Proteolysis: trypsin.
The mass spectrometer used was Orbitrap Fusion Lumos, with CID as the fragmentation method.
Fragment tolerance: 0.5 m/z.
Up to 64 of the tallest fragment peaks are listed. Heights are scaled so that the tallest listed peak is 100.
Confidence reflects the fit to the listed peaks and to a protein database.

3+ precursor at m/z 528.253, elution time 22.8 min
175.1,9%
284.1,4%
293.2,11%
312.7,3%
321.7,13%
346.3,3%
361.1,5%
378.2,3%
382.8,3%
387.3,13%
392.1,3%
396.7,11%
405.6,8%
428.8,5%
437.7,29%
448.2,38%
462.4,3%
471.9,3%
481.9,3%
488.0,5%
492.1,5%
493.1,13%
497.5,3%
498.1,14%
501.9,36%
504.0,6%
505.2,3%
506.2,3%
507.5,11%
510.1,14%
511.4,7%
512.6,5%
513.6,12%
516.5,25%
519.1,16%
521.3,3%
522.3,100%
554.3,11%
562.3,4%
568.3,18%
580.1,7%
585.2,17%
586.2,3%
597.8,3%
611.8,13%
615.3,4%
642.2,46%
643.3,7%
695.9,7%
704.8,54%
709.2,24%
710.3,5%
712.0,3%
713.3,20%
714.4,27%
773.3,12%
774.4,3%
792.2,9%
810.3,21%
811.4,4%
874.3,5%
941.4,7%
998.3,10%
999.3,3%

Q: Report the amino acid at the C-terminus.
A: R (arginine).

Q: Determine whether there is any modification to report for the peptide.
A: Yes. Present: a TMTpro tag on the N-terminus.

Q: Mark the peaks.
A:
- y1, 175.1
- y3, 361.1
- y4, 448.2
- y5, 585.2
- y5²⁺, 293.2
- y6, 642.2
- y6²⁺, 321.7
- y7, 773.3
- y7²⁺, 387.3
- y8, 874.3
- y8²⁺, 437.7
- y9²⁺, 501.9
- b1, 392.1
- b3, 580.1
- b4, 709.2
- b5, 810.3
- b6, 941.4
- b7, 998.3
- b8²⁺, 568.3
- b9²⁺, 611.8
- b11²⁺, 704.8
- b3-H2O, 562.3
- b5-H2O, 792.2
- b2 or y9-H2O²⁺, 493.1
- precursor-H2O³⁺, 522.3
- y5 13C, 586.2
- y6 13C, 643.3
- b4 13C, 710.3
- y7 13C, 774.4
- b5 13C, 811.4
- b7 13C, 999.3

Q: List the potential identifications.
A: (tmtpro)-STSETMGHSADR [firm, 99%]

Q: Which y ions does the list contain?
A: y1, y3, y4, y5, y6, y7, y8 and y9.